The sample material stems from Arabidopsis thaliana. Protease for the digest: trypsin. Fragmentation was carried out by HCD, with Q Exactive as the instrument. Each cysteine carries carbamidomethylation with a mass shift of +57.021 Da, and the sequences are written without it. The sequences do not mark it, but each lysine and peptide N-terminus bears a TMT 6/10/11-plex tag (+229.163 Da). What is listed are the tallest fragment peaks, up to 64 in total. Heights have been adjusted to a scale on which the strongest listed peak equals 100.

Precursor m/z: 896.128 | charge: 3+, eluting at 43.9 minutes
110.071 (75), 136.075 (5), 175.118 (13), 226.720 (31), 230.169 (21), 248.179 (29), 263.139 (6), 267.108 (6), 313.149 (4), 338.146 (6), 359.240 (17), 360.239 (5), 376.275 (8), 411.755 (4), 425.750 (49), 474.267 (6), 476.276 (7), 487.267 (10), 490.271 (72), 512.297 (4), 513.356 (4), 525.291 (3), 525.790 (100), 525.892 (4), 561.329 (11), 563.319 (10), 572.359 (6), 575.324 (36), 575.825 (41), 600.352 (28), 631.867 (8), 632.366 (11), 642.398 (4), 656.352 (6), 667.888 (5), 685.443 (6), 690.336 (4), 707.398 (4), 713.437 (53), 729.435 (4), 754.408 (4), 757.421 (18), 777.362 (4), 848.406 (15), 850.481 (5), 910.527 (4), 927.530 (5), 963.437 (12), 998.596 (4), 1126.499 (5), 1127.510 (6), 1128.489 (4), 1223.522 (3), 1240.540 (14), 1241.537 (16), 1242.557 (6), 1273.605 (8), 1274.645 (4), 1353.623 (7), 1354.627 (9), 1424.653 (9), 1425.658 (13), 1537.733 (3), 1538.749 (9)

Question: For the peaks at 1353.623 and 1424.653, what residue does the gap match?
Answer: With a residue mass of 71.037, alanine (A) matches the gap of 71.030.

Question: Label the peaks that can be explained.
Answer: {"y1": 175.118, "y3": 359.240, "y4": 474.267, "y6": 690.336, "y7": 777.362, "y8": 848.406, "y9": 963.437, "y10": 1126.499, "y11": 1240.540, "y12": 1353.623, "y13": 1424.653, "y14": 1537.733, "b3": 487.267, "b4": 600.352, "b5": 713.437, "b6^2": 425.750, "b7^2": 490.271, "b8^2": 525.790, "b9^2": 575.324, "b10^2": 631.867, "y11-17": 1223.522, "a4": 572.359, "a5": 685.443, "int HE": 267.108, "int HEA": 338.146, "immonium H": 110.071, "immonium Y": 136.075, "intact tag": 230.169, "y3 isotope": 360.239, "b9^2 isotope": 575.825, "b10^2 isotope": 632.366, "y10 isotope": 1127.510, "y11 isotope": 1241.537, "y11 2nd isotope": 1242.557, "y12 isotope": 1354.627, "y13 isotope": 1425.658}

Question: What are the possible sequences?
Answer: AGELIHEAVLAINYDASSEDIAR [confident]

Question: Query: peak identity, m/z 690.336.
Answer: The ion y6 gives the peak at m/z 690.336; it corresponds to the last 6 residues (SEDIAR), charge 1+.

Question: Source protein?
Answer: Dihydrolipoyl dehydrogenase 1, mitochondrial (LPD1, Q9M5K3), residues 459 to 481 (shared; other genes: 4).